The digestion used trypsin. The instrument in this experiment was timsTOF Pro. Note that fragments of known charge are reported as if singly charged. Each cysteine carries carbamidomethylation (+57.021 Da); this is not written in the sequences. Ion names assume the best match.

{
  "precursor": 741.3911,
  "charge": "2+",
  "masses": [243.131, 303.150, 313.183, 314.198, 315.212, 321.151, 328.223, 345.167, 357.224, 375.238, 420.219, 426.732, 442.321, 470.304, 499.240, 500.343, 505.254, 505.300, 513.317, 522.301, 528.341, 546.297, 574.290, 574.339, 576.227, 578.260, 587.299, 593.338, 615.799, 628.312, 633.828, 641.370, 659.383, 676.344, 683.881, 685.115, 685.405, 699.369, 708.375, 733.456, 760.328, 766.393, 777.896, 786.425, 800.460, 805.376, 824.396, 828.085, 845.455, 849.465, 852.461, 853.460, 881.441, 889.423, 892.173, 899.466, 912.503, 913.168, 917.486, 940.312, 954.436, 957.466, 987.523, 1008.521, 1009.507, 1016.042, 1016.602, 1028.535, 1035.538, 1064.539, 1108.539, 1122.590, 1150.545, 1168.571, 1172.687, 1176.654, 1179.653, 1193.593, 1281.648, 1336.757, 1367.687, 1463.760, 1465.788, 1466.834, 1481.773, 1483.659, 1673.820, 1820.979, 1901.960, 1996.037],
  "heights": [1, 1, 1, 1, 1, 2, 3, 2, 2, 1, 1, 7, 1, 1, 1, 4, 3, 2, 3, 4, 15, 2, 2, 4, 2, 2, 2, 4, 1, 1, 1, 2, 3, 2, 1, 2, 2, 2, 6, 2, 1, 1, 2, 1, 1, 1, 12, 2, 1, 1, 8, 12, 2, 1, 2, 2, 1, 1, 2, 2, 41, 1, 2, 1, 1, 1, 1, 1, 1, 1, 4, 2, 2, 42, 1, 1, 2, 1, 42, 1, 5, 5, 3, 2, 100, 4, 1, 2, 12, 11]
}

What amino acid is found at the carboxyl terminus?
The residue is arginine (R).

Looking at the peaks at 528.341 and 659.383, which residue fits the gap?
The spacing of 131.042 matches methionine (M), whose residue mass is 131.040.

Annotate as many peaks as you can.
357.22: y3-H2O
375.24: y3
500.34: a4
522.30: y4
528.34: b4
574.29: internal IK[hydroxyisobutyryl]MD
593.34: y5
641.37: b5-H2O
659.38: b5
708.38: y6
805.38: y7-H2O
889.42: b7
954.44: y8
1150.55: y9-H2O
1168.57: y9
1281.65: y10
1481.77: p

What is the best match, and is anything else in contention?
1) SLIK[hydroxyisobutyryl]MDDAFISR (0.90)

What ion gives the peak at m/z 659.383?
mz=659.383; ion=b5; description=the first 5 residues (SLIKM), charge 1+

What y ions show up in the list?
y3, y4, y5, y6, y8, y9 and y10.

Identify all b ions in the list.
b4, b5 and b7.